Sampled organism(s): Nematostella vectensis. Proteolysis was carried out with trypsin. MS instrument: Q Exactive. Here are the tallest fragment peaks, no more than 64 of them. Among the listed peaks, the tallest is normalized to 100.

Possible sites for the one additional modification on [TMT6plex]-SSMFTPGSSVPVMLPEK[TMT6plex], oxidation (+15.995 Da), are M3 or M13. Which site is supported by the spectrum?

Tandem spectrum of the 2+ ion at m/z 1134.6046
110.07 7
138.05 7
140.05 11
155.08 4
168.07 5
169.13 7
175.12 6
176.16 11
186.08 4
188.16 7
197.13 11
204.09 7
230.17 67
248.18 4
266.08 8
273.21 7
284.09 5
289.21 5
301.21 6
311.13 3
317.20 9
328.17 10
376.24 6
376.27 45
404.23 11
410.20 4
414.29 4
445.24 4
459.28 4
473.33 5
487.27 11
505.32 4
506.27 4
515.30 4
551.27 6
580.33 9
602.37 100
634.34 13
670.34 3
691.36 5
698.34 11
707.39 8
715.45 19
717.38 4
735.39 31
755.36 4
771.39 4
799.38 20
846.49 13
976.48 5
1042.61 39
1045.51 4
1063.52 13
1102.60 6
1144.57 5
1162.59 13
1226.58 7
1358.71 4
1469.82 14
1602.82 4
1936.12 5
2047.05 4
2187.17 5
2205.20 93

Ion evidence (b5+ at 799.38, y7+ at 1042.61 and y12+ at 1469.82) fits M3, not M13. Localized to M3: [TMT6plex]-SSM[Oxidation]FTPGSSVPVMLPEK[TMT6plex].

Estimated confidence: very high, 99%
Fragment annotation:
mz,ion
376.27,y1+
505.32,y2+
602.37,y3+
715.45,y4+
846.49,y5+
1042.61,y7+
1469.82,y12+
317.20,b1+
404.23,b2+
551.27,b3+
698.34,b4+
799.38,b5+
1226.58,b10+
487.27,b3-CH4SO+
634.34,b4-CH4SO+
735.39,b5-CH4SO+
976.48,b8-CH4SO+
1063.52,b9-CH4SO+
1162.59,b10-CH4SO+
1358.71,b12-CH4SO+
289.21,a1+
376.24,a2+
670.34,a4+
771.39,a5+
1102.60,p-CH4SO++
328.17,internal-PVM
230.17,whole tag